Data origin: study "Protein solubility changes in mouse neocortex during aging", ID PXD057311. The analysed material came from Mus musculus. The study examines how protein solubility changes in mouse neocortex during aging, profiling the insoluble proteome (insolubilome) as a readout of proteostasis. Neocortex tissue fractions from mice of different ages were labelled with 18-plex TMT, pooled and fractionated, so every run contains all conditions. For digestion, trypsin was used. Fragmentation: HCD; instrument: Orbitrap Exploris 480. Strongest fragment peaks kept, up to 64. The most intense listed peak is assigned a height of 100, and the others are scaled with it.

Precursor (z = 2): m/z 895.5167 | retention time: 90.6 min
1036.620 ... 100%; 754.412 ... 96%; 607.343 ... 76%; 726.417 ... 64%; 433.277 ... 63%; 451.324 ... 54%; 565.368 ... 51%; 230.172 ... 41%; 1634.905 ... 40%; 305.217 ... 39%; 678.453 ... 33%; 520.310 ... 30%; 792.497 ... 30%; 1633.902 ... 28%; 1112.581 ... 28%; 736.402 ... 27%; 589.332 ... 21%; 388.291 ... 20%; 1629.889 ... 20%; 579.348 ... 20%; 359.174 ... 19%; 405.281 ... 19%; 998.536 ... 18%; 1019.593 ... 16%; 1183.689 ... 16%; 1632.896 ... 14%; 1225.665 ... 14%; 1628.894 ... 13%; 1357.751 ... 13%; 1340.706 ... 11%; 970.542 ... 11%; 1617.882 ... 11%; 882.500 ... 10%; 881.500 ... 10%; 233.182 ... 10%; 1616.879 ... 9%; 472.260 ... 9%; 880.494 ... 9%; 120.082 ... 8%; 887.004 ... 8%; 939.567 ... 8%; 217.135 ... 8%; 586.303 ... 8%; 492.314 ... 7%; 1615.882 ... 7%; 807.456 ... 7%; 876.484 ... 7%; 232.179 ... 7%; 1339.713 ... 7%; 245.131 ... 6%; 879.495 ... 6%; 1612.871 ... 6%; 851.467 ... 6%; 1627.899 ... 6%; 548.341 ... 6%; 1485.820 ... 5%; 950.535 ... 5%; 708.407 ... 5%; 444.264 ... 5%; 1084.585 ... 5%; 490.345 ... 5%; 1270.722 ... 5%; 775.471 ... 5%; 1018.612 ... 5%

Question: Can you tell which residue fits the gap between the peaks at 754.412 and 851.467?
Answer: Taking the difference yields 97.055, in agreement with proline (P), residue mass 97.053.

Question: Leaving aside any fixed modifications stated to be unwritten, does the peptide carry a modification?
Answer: Yes. Modification list: a TMTpro tag on the N-terminus and a TMTpro tag on K10.

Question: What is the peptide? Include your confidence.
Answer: [+304.2071]-QSSFPFNLNK[+304.2071]
Match confidence: almost certain, 99%

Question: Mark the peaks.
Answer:
mz,ion
1036.62,y6
754.41,b4
607.34,b3
726.42,a4
433.28,b1
451.32,y1
565.37,y2
305.22,whole tag
678.45,y3
520.31,b2
792.50,y4
1112.58,b7
736.40,b4-H2O
589.33,b3-H2O
579.35,a3
359.17,int PFN
405.28,a1
998.54,b6
1019.59,y6-NH3
1183.69,y7
1225.67,b8
1357.75,y9
970.54,a6
472.26,int PFNL
120.08,imm. F
887.00,parent-NH3++
939.57,y5
217.14,int FP-CO
586.30,int PFNLN
492.31,a2
1339.71,b9
245.13,int FP
851.47,b5
548.34,y2-NH3
1084.59,a7
1270.72,y8
775.47,y4-NH3